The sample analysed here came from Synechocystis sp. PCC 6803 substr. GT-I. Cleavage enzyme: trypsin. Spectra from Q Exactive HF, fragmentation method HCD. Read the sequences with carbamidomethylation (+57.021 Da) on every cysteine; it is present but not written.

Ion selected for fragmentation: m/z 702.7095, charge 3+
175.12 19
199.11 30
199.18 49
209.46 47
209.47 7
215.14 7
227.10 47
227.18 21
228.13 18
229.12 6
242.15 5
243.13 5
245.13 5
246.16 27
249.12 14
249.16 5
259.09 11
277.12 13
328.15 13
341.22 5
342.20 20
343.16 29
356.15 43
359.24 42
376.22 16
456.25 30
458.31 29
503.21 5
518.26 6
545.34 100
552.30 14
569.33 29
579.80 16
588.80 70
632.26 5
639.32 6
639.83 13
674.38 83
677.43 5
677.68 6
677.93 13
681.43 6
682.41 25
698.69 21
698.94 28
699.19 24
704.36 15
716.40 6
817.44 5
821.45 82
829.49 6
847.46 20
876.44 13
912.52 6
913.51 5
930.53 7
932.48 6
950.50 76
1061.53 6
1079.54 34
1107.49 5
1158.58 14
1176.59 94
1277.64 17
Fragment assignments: 545.34: y5; 1176.59: y10; 674.38: y6; 821.45: y7; 950.50: y8; 588.80: y10++; 199.18: a2; 227.10: int(PE); 356.15: int(PEE); 359.24: y3; 1079.54: y9; 199.11: int(TP); 456.25: int(IDLN); 458.31: y4; 569.33: b5; 343.16: int(DLN); 246.16: y2; 682.41: b6; 227.18: b2; 342.20: b3; 175.12: y1; 228.13: int(LN); 1277.64: y11; 579.80: y10-H2O++; 249.12: int(FT); 552.30: b5-NH3; 1158.58: y10-H2O; 328.15: int(TPE); 277.12: int(EF); 259.09: int(EE); 930.53: b8; 932.48: y8-H2O; 229.12: int(ID); 639.32: y11++; 912.52: b8-H2O; 829.49: b7; 1061.53: y9-H2O; 503.21: int(PEEF); 913.51: b8-NH3; 341.22: int(LNL); 632.26: int(PEEFE)
Putative IDs: {"LIDLNLFTPEEFESVIAR": "high, 99%"}
Chemical formula: C97H152N22O30; Monoisotopic mass: 2105.1045 Da; Precursor error: +1.0 ppm; Bonds covered: 15 of 17; Protein match: Sll0147 protein (sll0147, P74454); Protein's organism: Synechocystis sp.; Neutral mass: 2105.107 Da